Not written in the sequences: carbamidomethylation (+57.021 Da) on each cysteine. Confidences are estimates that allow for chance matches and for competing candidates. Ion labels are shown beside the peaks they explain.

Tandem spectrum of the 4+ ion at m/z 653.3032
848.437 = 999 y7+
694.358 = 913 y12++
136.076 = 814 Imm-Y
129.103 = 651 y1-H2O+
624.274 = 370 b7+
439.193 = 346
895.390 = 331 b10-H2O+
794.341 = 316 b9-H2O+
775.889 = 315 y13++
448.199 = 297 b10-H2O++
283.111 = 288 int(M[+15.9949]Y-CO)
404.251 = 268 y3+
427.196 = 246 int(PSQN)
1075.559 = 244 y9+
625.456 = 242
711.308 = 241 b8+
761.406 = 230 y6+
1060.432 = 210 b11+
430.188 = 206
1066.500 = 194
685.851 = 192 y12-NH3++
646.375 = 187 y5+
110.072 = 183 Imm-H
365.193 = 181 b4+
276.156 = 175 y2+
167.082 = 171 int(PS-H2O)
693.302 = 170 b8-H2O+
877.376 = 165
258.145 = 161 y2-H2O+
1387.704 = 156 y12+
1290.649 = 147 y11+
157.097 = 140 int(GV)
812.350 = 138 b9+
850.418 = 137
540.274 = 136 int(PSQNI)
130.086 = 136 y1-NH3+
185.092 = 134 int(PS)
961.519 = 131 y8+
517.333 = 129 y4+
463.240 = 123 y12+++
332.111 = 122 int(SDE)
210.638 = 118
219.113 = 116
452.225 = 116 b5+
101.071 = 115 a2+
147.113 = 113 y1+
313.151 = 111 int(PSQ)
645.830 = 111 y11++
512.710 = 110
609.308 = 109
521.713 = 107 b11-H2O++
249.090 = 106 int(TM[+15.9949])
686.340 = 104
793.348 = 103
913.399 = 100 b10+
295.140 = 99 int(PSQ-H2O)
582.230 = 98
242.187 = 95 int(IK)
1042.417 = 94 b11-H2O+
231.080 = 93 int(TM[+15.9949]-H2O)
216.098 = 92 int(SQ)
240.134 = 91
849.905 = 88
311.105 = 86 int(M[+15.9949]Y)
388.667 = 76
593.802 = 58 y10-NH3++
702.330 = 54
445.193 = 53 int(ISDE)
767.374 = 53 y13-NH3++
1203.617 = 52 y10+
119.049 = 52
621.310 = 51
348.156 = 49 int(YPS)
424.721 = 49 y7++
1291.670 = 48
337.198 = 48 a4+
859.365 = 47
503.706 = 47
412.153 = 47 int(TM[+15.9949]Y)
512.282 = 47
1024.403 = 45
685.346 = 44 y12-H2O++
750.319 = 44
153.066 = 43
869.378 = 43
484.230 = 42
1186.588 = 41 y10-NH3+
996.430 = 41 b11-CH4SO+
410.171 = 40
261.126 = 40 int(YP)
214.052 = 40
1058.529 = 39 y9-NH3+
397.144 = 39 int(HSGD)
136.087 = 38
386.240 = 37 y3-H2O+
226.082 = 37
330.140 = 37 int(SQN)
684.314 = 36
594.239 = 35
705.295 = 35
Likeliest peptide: AGVHSGDSTTM[+15.9949]YPSQNISDEIKEK
ID confidence: 0.99
Lower-ranked matches: none
Modifications: oxidation on M11; Elemental formula: C108H172N30O43S; Calculated monoisotopic mass: 2609.1915 Da; Precursor error: -3.0 ppm; Explained intensity: 79%; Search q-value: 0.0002; Observed mass: 2609.184 Da; Order taken from the database: A1-H4, G6-D7

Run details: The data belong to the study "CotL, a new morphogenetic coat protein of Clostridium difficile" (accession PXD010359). The sample comes from Clostridioides difficile 630. Conditions of this sample: strain: 630; material: spores; extract: total spore proteins, urea 8 M. The protease here was trypsin. Which instrument and fragmentation? Q Exactive HF and HCD.